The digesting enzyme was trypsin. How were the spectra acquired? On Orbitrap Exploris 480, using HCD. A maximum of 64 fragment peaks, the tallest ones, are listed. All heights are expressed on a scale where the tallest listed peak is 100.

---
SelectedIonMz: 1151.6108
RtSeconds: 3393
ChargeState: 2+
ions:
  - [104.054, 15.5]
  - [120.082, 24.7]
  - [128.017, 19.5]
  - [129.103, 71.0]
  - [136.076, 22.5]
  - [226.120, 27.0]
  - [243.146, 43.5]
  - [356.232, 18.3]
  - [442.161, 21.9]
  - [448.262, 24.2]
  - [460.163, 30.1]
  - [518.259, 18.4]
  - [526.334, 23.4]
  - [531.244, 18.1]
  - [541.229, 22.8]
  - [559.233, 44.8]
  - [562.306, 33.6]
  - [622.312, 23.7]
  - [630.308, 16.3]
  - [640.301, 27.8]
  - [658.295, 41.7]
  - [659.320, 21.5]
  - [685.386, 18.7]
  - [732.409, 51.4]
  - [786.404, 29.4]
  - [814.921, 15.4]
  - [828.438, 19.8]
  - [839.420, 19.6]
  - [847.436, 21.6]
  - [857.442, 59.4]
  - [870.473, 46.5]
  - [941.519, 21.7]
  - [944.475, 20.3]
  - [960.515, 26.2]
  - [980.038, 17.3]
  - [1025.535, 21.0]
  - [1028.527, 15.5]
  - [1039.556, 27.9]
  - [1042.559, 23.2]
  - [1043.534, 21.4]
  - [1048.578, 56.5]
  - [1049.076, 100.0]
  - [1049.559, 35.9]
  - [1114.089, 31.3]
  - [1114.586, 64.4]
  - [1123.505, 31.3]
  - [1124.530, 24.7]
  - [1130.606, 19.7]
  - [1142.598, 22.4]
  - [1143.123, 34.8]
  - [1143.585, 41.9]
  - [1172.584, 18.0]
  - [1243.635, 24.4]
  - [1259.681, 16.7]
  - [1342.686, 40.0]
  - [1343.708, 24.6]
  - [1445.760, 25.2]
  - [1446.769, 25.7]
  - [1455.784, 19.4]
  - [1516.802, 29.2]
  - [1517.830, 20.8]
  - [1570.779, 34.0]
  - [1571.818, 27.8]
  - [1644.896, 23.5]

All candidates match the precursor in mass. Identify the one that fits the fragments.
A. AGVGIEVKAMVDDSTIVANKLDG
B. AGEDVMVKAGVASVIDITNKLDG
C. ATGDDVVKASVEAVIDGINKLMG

Option C.

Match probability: 99%
Peak identities: 1049.076: b21++ isotope | 1114.586: b22++ isotope | 857.442: b9 | 1048.578: b21++ | 732.409: y7 | 559.233: b6 | 243.146: NK internal | 658.295: b7 | 1342.686: b14 | 1570.779: b16 | 562.306: y5 | 1114.089: b22++ | 460.163: b5 | 786.404: b8 | 1516.802: y15 | 1039.556: b21-H2O++ | 640.301: b7-H2O | 960.515: y9 | 1446.769: y14 isotope | 1445.760: y14 | 1243.635: b13 | 448.262: y4 | 622.312: b13++ | 1644.896: y16 | 1042.559: y10-NH3 | 541.229: b6-H2O | 1142.598: precursor-H2O++ | 442.161: b5-H2O | 847.436: y8 | 1043.534: b11 | 1025.535: b11-H2O | 944.475: b10 | 1130.606: y11 | 839.420: b9-H2O | 1455.784: b15 | 356.232: INK internal | 531.244: a6 | 1172.584: b12 | 1259.681: y12 | 630.308: a7 | 104.054: Imm-M | 1028.527: y20-NH3++